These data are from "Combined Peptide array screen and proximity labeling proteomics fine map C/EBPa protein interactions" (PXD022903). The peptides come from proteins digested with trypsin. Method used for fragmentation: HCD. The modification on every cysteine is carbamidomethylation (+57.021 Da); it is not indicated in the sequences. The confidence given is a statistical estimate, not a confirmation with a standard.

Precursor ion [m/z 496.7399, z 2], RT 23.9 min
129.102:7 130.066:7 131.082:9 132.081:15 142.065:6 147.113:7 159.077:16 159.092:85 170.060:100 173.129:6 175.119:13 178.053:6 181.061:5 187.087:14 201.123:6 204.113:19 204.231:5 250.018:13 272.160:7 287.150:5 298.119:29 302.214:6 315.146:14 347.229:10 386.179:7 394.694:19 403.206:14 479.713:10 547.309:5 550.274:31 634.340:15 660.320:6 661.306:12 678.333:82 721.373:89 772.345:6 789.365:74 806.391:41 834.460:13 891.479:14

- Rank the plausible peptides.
  WQQFNNR
Match probability: 0.99

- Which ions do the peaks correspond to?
  - 175.119: y1
- 403.206: y3
- 550.274: y4
- 678.333: y5
- 806.391: y6
- 315.146: b2
- 386.179: y3-17
- 661.306: y5-17
- 789.365: y6-17
- 298.119: b2-17
- 287.150: a2
- 159.092: immonium W

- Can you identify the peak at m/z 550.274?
  m/z 550.274 is identified as y4, representing the last 4 residues (FNNR), charge 1+.